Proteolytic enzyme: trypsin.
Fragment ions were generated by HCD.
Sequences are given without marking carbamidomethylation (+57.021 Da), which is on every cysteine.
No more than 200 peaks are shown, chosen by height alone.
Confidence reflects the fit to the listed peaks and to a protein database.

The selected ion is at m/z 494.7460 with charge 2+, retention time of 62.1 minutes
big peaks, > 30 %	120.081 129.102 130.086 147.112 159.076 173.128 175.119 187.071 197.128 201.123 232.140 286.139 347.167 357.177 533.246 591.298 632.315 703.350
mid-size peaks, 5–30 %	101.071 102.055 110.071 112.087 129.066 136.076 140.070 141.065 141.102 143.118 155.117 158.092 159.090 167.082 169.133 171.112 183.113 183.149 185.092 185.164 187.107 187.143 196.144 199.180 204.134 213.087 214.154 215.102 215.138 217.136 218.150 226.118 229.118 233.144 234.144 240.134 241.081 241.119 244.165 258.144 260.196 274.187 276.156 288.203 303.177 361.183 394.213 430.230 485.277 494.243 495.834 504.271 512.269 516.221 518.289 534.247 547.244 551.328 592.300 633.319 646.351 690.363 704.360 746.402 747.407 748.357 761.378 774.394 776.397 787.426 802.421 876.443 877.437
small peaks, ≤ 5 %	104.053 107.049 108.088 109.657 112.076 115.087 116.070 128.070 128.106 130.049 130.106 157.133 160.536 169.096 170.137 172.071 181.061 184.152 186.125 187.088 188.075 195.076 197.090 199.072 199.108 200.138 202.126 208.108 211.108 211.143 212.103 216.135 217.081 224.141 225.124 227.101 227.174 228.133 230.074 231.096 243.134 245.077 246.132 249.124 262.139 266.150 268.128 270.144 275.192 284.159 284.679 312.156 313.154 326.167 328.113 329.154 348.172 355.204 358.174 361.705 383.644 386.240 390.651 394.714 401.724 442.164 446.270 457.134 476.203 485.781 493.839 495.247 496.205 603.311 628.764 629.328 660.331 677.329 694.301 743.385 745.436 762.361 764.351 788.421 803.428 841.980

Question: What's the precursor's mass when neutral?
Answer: With 1.00728 as the proton mass, (m/z − 1.00728) × 2 = 987.477 Da.

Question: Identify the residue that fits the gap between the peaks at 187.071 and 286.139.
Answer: gap=99.068; residue=valine (V); residue mass=99.068

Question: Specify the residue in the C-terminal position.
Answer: Arginine, written R.

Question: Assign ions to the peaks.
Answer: 232.140 [y2]; 703.350 [y6]; 187.071 [b2]; 533.246 [y4]; 175.119 [y1]; 286.139 [b3]; 632.315 [y5]; 159.076 [a2]; 347.167 [y3]; 357.177 [b4]; 258.144 [a3]; 633.319 [y5 13C]; 802.421 [y7]; 112.087 [Imm-R-NH3]; 516.221 [y4-NH3]; 158.092 [y1-NH3]; 534.247 [y4 13C]; 233.144 [y2 13C]; 159.090 [Imm-W]; 803.428 [y7 13C]; 268.128 [b3-H2O]; 329.154 [y3-H2O]; 348.172 [y3 13C]

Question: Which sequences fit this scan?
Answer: DAVAVWN(+0.98)GR
Match probability: 0.99
Alternatives: n/a

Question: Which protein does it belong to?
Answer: Intraflagellar transport protein 140 homolog (IFT140, Q96RY7), residues 454 to 462.

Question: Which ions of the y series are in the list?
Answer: y1, y2, y3, y4, y5, y6 and y7.